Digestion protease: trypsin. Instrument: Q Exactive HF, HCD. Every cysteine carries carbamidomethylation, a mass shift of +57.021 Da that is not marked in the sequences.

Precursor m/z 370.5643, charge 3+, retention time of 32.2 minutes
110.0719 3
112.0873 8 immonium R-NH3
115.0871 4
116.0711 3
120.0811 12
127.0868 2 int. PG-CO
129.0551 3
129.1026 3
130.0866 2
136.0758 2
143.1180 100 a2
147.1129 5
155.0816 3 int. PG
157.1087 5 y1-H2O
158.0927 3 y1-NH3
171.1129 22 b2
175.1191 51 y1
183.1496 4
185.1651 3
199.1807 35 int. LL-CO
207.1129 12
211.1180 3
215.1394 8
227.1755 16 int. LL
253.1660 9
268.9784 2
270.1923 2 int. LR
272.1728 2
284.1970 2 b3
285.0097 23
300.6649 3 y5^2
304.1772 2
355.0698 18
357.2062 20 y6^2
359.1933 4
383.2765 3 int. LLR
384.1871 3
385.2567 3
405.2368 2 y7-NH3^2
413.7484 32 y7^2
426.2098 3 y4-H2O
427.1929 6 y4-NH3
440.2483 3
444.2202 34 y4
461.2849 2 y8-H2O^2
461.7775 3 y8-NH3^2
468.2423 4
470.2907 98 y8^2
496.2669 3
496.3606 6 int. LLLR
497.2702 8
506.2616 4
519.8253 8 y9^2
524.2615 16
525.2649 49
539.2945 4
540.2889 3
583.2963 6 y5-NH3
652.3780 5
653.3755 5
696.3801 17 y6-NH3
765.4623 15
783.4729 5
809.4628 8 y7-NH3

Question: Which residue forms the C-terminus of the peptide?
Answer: Arginine, written R.

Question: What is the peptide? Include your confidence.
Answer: {"AVLLLRPGDR": 0.99}

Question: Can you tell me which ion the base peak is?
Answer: The m/z 143.1180 peak is a2, meaning the first 2 residues (AV), charge 1+, minus CO.